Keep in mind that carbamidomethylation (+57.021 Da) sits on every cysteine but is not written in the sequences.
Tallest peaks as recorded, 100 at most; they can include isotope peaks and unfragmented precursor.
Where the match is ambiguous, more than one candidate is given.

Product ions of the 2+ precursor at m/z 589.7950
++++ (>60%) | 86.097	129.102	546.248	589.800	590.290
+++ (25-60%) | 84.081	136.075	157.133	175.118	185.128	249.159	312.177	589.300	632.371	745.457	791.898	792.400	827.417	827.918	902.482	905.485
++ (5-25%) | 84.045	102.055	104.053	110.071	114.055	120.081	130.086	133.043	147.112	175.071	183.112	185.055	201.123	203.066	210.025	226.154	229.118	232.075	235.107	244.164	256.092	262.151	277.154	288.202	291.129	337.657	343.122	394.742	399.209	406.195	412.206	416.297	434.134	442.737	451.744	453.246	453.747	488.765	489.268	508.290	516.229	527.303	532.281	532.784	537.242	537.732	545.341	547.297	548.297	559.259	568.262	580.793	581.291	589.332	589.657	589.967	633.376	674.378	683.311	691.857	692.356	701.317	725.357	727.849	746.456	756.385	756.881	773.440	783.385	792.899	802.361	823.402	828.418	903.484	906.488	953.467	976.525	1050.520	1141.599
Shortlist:
- DSACLSEKLR | high
PTMs: only the fixed ones; Cleavages seen: 9 of 9; Protein: Ankyrin repeat domain-containing protein 11 (Ankrd11, E9Q4F7); Residues: 1332-1341; Species: Mus musculus; Order not shown by the fragments: none
Ions assigned:
imm E-H2O 84.045
imm K-NH3 84.081
imm L/I 86.097
imm E 102.055
imm C(cam) 133.043
a2+ 175.071
y1+ 175.118
b2-H2O+ 185.055
b2+ 203.066
b3-H2O+ 256.092
y2+ 288.202
y3+ 416.297
b4+ 434.134
y7++ 453.246
y7++ M+1 453.747
y8++ 488.765
y8++ M+1 489.268
y9++ 532.281
y9++ M+1 532.784
y4+ 545.341
parent-H2O++ 580.793
parent-H2O++ M+1 581.291
parent++ 589.800
y5+ 632.371
y5+ M+1 633.376
y6+ 745.457
y6+ M+1 746.456
y7+ 905.485
y7+ M+1 906.488
y8+ 976.525

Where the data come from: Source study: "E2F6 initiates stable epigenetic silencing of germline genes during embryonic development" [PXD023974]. Species of origin: Mus musculus. The study asks how the transcription factor E2F6, a PRC1.6 subunit, targets DNA methylation silencing to germline genes in early mouse embryonic development. For the proteomics part, anti-HA immunoprecipitations from nuclear extracts of mouse embryonic stem cells stably expressing 3xHA-E2F6 were compared with immunoprecipitations from untransfected control cells to identify E2F6 interaction partners. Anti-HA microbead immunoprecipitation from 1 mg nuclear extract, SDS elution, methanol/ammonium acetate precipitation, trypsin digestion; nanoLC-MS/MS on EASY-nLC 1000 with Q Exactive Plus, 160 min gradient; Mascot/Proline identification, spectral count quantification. Sample conditions: strain: E14TG2a embryonic stem cells; material: nuclear extract; genotype: 3xHA-E2F6 expressing; treatment: anti-HA immunoprecipitation. Instrument for these spectra: Q Exactive Plus.